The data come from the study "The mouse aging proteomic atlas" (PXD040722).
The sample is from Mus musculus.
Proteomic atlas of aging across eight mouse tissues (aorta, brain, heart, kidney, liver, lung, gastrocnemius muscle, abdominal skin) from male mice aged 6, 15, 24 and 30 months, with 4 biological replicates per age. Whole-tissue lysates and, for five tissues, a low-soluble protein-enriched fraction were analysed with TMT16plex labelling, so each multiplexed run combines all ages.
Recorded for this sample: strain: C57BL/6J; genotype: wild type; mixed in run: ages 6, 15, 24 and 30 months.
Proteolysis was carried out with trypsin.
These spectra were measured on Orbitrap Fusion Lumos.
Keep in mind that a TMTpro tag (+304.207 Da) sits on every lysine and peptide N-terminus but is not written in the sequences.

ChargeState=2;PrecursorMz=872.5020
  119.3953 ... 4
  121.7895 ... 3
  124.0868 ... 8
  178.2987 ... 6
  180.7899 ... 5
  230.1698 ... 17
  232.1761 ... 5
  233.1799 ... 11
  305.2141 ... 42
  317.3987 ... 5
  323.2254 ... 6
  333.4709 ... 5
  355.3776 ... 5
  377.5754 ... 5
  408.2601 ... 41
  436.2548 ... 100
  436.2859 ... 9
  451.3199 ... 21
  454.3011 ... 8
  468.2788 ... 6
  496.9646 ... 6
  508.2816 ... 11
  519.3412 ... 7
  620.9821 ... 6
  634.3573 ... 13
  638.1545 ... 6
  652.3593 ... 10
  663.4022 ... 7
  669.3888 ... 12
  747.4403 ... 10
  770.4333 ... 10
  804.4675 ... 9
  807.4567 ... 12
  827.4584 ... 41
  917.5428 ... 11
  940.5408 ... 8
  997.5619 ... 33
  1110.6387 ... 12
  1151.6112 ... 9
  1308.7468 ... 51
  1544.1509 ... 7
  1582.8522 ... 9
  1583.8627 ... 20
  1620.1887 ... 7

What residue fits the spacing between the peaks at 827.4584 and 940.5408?
The peaks are 113.0824 apart, matching leucine or isoleucine (L/I) with residue mass 113.0841.

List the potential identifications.
MPTLGLGTW(diox)K, very likely

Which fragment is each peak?
- 451.32: y1
- 669.39: y2
- 770.43: y3
- 827.46: y4
- 940.54: y5
- 997.56: y6
- 1110.64: y7
- 1308.75: y9
- 436.25: b1
- 634.36: b3
- 747.44: b4
- 804.47: b5
- 917.54: b6
- 652.36: y2-17
- 408.26: a1
- 305.21: tag ion

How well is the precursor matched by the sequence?
m/z calculated: 872.5016. Resulting error: +0.5 ppm.

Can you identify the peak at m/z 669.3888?
The signal at m/z 669.3888 corresponds to y2, namely the last 2 residues (WK), charge 1+.

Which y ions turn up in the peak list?
y1, y2, y3, y4, y5, y6, y7 and y9.